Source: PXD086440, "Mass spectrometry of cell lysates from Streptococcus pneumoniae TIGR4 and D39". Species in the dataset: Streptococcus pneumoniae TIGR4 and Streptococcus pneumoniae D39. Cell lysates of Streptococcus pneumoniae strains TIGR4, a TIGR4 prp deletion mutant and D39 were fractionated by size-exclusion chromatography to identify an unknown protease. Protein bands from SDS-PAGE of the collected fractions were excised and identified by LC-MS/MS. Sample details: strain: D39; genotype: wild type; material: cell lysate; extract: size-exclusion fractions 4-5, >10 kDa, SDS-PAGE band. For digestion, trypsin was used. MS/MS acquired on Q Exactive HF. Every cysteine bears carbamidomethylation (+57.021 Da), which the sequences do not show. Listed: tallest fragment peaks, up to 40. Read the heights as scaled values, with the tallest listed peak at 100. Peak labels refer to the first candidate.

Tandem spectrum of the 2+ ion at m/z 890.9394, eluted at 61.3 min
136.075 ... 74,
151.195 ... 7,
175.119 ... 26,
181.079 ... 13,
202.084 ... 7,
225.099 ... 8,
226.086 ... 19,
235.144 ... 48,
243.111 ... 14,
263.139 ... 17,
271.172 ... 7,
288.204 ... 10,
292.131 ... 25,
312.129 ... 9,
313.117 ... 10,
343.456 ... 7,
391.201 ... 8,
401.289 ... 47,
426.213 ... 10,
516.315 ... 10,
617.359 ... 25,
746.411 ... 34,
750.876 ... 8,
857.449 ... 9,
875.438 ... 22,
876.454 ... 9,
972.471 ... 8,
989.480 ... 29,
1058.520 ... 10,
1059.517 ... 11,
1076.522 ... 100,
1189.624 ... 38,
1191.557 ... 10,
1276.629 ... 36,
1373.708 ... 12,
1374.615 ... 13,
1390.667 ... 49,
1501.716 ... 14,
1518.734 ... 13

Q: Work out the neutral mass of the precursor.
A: That works out to 1779.864 Da: (m/z − 1.00728) × 2.

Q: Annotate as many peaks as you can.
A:
  136.075 Imm-Y
  175.119 y1
  202.084 internal NS
  235.144 a2
  243.111 internal QN
  263.139 b2
  271.172 y2-NH3
  288.204 y2
  292.131 internal YQ
  391.201 b3
  401.289 y3
  516.315 y4
  617.359 y5
  746.411 y6
  750.876 y13-H2O^2+
  857.449 y7-H2O
  875.438 y7
  972.471 y8-NH3
  989.480 y8
  1058.520 y9-H2O
  1059.517 y9-H2O M+1
  1076.522 y9
  1189.624 y10
  1276.629 y11
  1390.667 y12
  1501.716 y13-NH3
  1518.734 y13

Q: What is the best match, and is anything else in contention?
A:
- VYQNSLSNEETDIIR - 99%

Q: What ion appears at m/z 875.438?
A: Peak m/z 875.438 -> y7: the last 7 residues (EETDIIR), charge 1+.